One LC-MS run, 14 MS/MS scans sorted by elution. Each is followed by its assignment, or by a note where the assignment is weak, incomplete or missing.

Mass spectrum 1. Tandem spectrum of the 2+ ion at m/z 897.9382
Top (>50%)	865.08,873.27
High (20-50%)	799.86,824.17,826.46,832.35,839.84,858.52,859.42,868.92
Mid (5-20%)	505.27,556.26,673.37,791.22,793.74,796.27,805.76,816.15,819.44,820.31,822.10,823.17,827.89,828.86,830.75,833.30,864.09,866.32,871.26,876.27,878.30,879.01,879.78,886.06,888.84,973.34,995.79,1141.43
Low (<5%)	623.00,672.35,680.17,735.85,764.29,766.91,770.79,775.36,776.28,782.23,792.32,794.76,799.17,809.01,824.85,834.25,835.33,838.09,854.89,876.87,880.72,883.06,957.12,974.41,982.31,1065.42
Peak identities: 888.84 [parent-18^2] | 973.34 [y9] | 822.10 [b6] | 876.27 [y8] | 1141.43 [y11] | 556.26 [b4-98] | 823.17 [b6 isotope] | 974.41 [y9 isotope]
ID: (+229.16)-VASS(+79.97)PAPPEGPSHPR - tentative; else (+229.16)-VAS(+79.97)SPAPPEGPSHPR - doubtful
Same sequence; the site is what is uncertain.

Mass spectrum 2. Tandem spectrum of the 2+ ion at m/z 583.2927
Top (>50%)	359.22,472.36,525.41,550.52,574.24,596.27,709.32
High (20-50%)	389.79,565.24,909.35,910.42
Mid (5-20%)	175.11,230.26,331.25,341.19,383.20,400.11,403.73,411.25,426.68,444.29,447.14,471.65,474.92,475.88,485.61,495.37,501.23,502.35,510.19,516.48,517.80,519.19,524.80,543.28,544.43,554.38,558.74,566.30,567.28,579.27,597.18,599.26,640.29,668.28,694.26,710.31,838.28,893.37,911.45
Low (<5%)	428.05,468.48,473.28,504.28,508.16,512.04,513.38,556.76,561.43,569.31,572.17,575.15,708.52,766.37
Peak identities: 359.22 [b1] | 709.32 [y7-98] | 574.24 [parent-18^2] | 472.36 [b2] | 596.27 [y6-98] | 444.29 [a2] | 640.29 [b4] | 893.37 [b7-98] | 331.25 [a1] | 694.26 [y6] | 341.19 [y3-98] | 579.27 [y5-18] | 710.31 [y7-98 isotope] | 175.11 [y1] | 473.28 [b2 isotope] | 569.31 [b3] | 508.16 [y4-18]
ID: (+229.16)-EIPASPS(+79.97)R - tentative; else (+229.16)-EIPAS(+79.97)PSR - tentative
Same sequence; the site is what is uncertain.

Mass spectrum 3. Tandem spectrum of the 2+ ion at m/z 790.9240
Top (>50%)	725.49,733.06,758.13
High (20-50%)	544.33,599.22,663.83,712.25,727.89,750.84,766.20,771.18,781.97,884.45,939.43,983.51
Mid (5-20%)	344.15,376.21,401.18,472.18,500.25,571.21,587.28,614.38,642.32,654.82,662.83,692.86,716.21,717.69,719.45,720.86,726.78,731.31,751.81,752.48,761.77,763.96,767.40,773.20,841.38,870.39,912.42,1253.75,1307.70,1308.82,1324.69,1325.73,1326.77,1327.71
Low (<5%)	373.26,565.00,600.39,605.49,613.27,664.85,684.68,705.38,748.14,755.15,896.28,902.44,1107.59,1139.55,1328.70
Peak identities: 544.33 [y3] | 939.43 [y6] | 781.97 [parent-18^2] | 983.51 [y8-98] | 500.25 [b3] | 912.42 [y7-98] | 571.21 [b4] | 642.32 [b5] | 376.21 [y1] | 614.38 [a5] | 401.18 [b2] | 841.38 [y6-98] | 472.18 [a3] | 344.15 [b1] | 870.39 [b7] | 373.26 [a2] | 1139.55 [y10-98] | 613.27 [y4-98] | 1107.59 [b10-98]
ID: (+229.16)-NGVAAEVS(+79.97)PAK(+229.16) - confident
Molecular formula: C60[13C]8H116N15[15N]2O23P
Explained intensity: 28%

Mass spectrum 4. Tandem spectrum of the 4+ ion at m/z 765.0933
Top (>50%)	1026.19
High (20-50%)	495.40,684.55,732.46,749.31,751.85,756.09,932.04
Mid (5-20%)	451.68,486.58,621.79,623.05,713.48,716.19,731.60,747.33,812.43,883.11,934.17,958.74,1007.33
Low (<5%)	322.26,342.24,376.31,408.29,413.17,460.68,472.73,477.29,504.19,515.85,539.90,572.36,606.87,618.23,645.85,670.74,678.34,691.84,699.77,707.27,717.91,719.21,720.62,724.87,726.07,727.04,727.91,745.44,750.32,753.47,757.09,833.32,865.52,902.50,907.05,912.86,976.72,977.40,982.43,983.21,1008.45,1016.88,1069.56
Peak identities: 1026.19 [y18^2] | 684.55 [y18^3] | 934.17 [y16^2] | 713.48 [y19^3] | 1007.33 [b8] | 1069.56 [y19^2] | 618.23 [b4] | 1008.45 [b8 isotope] | 322.26 [y2]
ID: (+229.16)-VDSSTNSSPSPQQSESLS(+79.97)PAHTSDFR - tentative; else (+229.16)-VDSSTNSSPSPQQSESLSPAHTS(+79.97)DFR - doubtful; else (+229.16)-VDSSTNSSPSPQQSESLSPAHT(+79.97)SDFR - doubtful; else (+229.16)-VDSSTNSSPS(+79.97)PQQSESLSPAHTSDFR - doubtful
Same sequence; the site is what is uncertain.

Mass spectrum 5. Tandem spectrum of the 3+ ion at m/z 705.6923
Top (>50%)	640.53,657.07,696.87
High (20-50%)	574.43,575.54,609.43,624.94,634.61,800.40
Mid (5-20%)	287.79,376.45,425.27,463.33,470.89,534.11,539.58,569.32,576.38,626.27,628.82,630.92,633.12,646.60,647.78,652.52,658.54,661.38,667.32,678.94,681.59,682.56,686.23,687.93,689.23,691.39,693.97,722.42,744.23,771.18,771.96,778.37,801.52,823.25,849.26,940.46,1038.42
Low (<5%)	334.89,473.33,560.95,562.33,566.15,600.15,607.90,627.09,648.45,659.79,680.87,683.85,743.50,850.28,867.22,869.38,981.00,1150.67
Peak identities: 609.43 [b9-98^2] | 574.43 [y3] | 624.94 [y9^2] | 800.40 [y5] | 575.54 [y3 isotope] | 722.42 [b11-98^2] | 771.18 [b12-98^2 or b11^2] | 539.58 [b7^2] | 376.45 [y1] | 1038.42 [y7] | 667.32 [b3] | 658.54 [b9^2] | 801.52 [y5 isotope] | 569.32 [b3-98] | 470.89 [y7-98^2] | 287.79 [y3^2] | 1150.67 [y9-98] | 334.89 [b4-98^2]
ID: (+229.16)-RNS(+79.97)VTPLAS(+79.97)PEPTK(+229.16) - leaning; else (+229.16)-RNSVT(+79.97)PLAS(+79.97)PEPTK(+229.16) - doubtful
Same sequence; the site is what is uncertain.

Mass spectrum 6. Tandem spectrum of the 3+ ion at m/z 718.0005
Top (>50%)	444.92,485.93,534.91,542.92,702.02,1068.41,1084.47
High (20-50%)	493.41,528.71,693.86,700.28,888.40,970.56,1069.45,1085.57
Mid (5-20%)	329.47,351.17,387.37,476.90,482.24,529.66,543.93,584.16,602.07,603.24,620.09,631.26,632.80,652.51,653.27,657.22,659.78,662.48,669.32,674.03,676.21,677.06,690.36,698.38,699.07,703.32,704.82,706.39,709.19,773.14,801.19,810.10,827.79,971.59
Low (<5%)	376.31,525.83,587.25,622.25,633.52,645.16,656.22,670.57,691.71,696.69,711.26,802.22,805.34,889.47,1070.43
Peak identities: 542.92 [b7^2] | 534.91 [y10^2] | 485.93 [y10-98^2 or y9^2] | 1068.41 [y10] | 1084.47 [b7] | 444.92 [b5^2] | 700.28 [y6] | 493.41 [b6^2] | 1085.57 [b7 isotope] | 970.56 [y10-98] | 1069.45 [y10 isotope] | 888.40 [b5] | 676.21 [b10^2] | 620.09 [b9^2] | 690.36 [y13^2] | 801.19 [y7] | 703.32 [y7-98] | 632.80 [y12^2] | 387.37 [b4^2] | 482.24 [b2] | 645.16 [b3] | 889.47 [b5 isotope] | 802.22 [y7 isotope]
ID: (+229.16)-DHYQDPVPGITPSSSS(+79.97)R - doubtful; else (+229.16)-DHYQDPVPGITPS(+79.97)SSSR - doubtful; else (+229.16)-DHYQDPVPGITPSS(+79.97)SSR - doubtful; else (+229.16)-DHYQDPVPGITPSSS(+79.97)SR - doubtful
Same sequence; the site is what is uncertain.

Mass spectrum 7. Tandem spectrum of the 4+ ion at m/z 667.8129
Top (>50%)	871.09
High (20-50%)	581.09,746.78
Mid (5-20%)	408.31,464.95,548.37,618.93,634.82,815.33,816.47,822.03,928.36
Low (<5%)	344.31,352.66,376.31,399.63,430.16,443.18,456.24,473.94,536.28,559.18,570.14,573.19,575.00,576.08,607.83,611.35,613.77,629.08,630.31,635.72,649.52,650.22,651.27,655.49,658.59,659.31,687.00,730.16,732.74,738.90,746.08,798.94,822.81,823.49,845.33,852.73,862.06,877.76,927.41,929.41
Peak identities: 871.09 [y15^2] | 581.09 [y15^3] | 746.78 [y19^3] | 464.95 [b6^2] | 815.33 [b5] | 928.36 [b6] | 408.31 [b5^2] | 548.37 [y15-98^3 or y14^3] | 822.03 [y15-98^2 or y14^2] | 816.47 [b5 isotope] | 559.18 [b3] | 929.41 [b6 isotope] | 927.41 [y16^2] | 430.16 [b2]
ID: (+229.16)-AEEQQLPPPLS(+79.97)PPSPST(+79.97)PNHR - tentative; else (+229.16)-AEEQQLPPPLS(+79.97)PPS(+79.97)PSTPNHR - doubtful; else (+229.16)-AEEQQLPPPLSPPS(+79.97)PST(+79.97)PNHR - doubtful; else (+229.16)-AEEQQLPPPLS(+79.97)PPSPS(+79.97)TPNHR - doubtful
Same sequence; the site is what is uncertain.

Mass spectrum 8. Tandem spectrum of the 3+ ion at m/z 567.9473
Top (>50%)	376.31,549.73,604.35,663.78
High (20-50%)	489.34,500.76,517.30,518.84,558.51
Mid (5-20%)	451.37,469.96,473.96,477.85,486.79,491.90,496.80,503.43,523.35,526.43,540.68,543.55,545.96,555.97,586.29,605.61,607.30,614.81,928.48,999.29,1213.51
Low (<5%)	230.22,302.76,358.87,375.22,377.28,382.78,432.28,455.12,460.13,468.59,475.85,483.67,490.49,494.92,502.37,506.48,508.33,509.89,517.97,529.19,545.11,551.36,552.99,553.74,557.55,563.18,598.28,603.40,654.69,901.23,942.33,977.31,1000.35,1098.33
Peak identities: 549.73 [b8^2] | 604.35 [y3] | 376.31 [y1] | 663.78 [b10^2] | 558.51 [b9-98^2] | 517.30 [a3] | 489.34 [y2] | 614.81 [b10-98^2] | 607.30 [b9^2] | 999.29 [b7] | 486.79 [y7-18^2] | 1213.51 [b9] | 451.37 [b7-98^2] | 540.68 [b8-18^2] | 377.28 [y1 isotope] | 302.76 [y3^2] | 942.33 [b6] | 598.28 [b9-18^2] | 432.28 [b2] | 490.49 [y2 isotope] | 1000.35 [b7 isotope]
ID: (+229.16)-DSLS(+79.97)DDGVDLK(+229.16) - fairly confident
Molecular formula: C63[13C]8H119N14[15N]2O29P
Explained intensity: 65%

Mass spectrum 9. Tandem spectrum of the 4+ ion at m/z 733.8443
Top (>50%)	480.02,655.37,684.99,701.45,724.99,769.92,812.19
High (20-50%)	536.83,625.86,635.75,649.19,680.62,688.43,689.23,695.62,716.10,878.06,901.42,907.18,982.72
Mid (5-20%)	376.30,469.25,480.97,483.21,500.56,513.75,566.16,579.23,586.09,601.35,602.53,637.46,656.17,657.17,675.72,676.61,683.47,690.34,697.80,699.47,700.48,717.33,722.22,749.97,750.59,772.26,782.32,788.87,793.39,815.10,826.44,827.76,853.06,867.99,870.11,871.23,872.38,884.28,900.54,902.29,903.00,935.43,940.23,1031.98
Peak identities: 769.92 [b10^2 or b11-98^2] | 982.72 [b15^2] | 870.11 [y8] | 772.26 [y8-98] | 1031.98 [b16^2]
ID: (+229.16)-VGDST(+79.97)PVSEK(+229.16)PVSAAVDANASES(+79.97)P - doubtful; else (+229.16)-VGDSTPVS(+79.97)EK(+229.16)PVSAAVDANASES(+79.97)P - doubtful; else (+229.16)-VGDS(+79.97)TPVSEK(+229.16)PVSAAVDANASES(+79.97)P - doubtful; else (+229.16)-VGDST(+79.97)PVSEK(+229.16)PVSAAVDANAS(+79.97)ESP - doubtful
Same sequence; the site is what is uncertain.

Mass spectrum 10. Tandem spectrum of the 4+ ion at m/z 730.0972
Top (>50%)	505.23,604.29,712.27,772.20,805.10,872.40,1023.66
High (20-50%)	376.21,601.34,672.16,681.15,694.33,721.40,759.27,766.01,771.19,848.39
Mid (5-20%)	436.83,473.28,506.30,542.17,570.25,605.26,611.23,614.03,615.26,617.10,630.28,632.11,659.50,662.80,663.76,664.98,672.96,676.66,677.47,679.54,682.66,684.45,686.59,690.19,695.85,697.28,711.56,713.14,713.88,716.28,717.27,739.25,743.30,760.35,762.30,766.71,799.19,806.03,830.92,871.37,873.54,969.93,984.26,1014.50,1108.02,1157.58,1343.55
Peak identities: 872.40 [b6] | 604.29 [y3] | 505.23 [y2] | 1023.66 [y15^2] | 376.21 [y1] | 759.27 [b5] | 601.34 [b3] | 873.54 [b6 isotope] | 605.26 [y3 isotope] | 1157.58 [b18^2] | 436.83 [b6^2] | 506.30 [y2 isotope] | 760.35 [b5 isotope] | 1108.02 [b17^2] | 662.80 [b10^2] | 570.25 [b9-98^2] | 611.23 [y8^2] | 1014.50 [y15-18^2] | 969.93 [b15^2] | 614.03 [b10-98^2]
ID: (+229.16)-EQNSALPTS(+79.97)SQDEELM(+15.99)EVVEK(+229.16) - tentative; else (+229.16)-EQNSALPT(+79.97)SSQDEELM(+15.99)EVVEK(+229.16) - doubtful; else (+229.16)-EQNSALPTSS(+79.97)QDEELM(+15.99)EVVEK(+229.16) - doubtful
Same sequence; the site is what is uncertain.

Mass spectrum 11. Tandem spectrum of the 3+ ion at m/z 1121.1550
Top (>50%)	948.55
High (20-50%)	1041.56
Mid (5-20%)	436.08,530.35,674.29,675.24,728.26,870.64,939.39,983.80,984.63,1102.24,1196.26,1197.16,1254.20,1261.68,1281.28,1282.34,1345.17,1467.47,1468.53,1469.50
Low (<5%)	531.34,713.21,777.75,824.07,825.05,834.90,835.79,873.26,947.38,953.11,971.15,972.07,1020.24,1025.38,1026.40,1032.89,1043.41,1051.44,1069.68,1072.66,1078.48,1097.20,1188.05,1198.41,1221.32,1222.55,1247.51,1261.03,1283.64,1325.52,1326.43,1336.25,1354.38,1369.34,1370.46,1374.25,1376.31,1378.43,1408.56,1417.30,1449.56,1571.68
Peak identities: 983.80 [y18^2] | 870.64 [y7] | 674.29 [y5] | 728.26 [y13^2] | 530.35 [y3] | 1467.47 [b12] | 1196.26 [y21^2] | 1281.28 [b10] | 1282.34 [b10 isotope] | 675.24 [y5 isotope] | 1072.66 [y9-18] | 971.15 [b8] | 777.75 [y14^2] | 972.07 [b8 isotope] | 531.34 [y3 isotope] | 713.21 [b6] | 873.26 [b8-98]
ID: (+42.01)-ASES(+79.97)DTEEFYDAPEDVHLGGGYPVGSPGK(+229.16) - tentative; else (+42.01)-AS(+79.97)ESDTEEFYDAPEDVHLGGGYPVGSPGK(+229.16) - doubtful; else (+42.01)-ASESDT(+79.97)EEFYDAPEDVHLGGGYPVGSPGK(+229.16) - doubtful
Same sequence; the site is what is uncertain.

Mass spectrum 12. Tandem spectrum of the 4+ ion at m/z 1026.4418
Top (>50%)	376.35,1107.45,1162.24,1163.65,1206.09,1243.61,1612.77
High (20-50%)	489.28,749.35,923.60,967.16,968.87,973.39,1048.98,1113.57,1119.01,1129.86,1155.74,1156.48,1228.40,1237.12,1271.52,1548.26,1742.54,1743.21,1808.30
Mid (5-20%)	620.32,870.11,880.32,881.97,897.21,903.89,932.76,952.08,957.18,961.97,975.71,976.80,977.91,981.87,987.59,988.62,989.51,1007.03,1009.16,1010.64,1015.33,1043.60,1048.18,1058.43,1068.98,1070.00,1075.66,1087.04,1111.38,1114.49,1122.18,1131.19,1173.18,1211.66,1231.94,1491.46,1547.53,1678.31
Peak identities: 1107.45 [b17^2] | 1163.65 [b18^2] | 376.35 [y1] | 1742.54 [b27^2] | 489.28 [y2] | 749.35 [y4] | 1228.40 [y18^2 or b19^2] | 620.32 [y3] | 880.32 [y5] | 1491.46 [b23^2] | 881.97 [b13^2] | 1122.18 [y17-98^2] | 1547.53 [b24^2] | 975.71 [b15^2]
ID: (+229.16)-STEHLS(+79.97)PNDNENDTSYVIES(+79.97)DEDLEMEMLK(+229.16) - tentative; else (+229.16)-S(+79.97)TEHLSPNDNENDTSYVIES(+79.97)DEDLEMEMLK(+229.16) - doubtful; else (+229.16)-ST(+79.97)EHLSPNDNENDTSYVIES(+79.97)DEDLEMEMLK(+229.16) - doubtful; else (+229.16)-STEHLSPNDNENDTS(+79.97)YVIES(+79.97)DEDLEMEMLK(+229.16) - doubtful
Same sequence; the site is what is uncertain.

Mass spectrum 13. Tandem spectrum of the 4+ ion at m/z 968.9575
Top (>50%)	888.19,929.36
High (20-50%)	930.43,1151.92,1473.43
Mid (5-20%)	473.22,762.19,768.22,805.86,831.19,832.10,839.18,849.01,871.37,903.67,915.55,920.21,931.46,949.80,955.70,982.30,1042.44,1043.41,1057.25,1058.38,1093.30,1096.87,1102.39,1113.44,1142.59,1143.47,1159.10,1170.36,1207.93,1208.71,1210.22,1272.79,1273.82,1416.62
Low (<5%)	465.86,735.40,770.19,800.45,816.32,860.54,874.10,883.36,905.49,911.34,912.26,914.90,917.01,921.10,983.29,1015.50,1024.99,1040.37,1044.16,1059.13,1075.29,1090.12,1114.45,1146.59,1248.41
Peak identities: 888.19 [b12^2] | 929.36 [y9] | 930.43 [y9 isotope] | 1151.92 [b17^2] | 839.18 [b12-98^2] | 1042.44 [y10] | 1416.62 [b22^2] | 1207.93 [b18^2] | 1272.79 [b19^2] | 1113.44 [y11] | 832.10 [y8] | 1093.30 [b16-18^2 or b16-17^2] | 1043.41 [y10 isotope] | 1159.10 [b18-98^2] | 1114.45 [y11 isotope] | 911.34 [y9-18]
ID: (+229.16)-S(+79.97)PGK(+229.16)AEAES(+79.97)DALPDDTVIESEALPSDIAAEAR - leaning; else (+229.16)-S(+79.97)PGK(+229.16)AEAESDALPDDT(+79.97)VIESEALPSDIAAEAR - doubtful
Same sequence; the site is what is uncertain.

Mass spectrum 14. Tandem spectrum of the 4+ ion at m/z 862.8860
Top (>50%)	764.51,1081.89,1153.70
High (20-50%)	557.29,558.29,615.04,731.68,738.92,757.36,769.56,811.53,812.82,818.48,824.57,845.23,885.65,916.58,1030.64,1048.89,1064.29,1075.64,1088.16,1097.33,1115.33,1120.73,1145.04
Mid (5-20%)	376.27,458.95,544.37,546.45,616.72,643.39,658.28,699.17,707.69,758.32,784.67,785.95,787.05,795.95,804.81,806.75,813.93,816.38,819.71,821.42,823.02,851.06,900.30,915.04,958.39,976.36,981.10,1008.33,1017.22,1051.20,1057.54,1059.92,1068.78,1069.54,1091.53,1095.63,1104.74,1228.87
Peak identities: 764.51 [b12^2] | 1064.29 [b17^2] | 757.36 [b5] | 615.04 [b9^2] | 557.29 [b3] | 885.65 [b14^2] | 1115.33 [b8] | 658.28 [b4] | 758.32 [b5 isotope]
ID: (+229.16)-TIITVDQDLGELELNDESSDS(+79.97)DEEMTAVA - doubtful; else (+229.16)-TIITVDQDLGELELNDESS(+79.97)DSDEEMTAVA - doubtful; else (+229.16)-TIITVDQDLGELELNDES(+79.97)SDSDEEMTAVA - doubtful; else (+229.16)-TIITVDQDLGELELNDESSDSDEEMT(+79.97)AVA - doubtful
Same sequence; the site is what is uncertain.

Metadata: Sample: Homo sapiens. Sample conditions: strain: HEK293T; material: cells; extract: phosphopeptide enrichment (Fe-NTA); fraction: 3. enzyme=trypsin. How were the spectra acquired? On Orbitrap Fusion Lumos, using CID. MS2 resolution: low (0.5 m/z tolerance).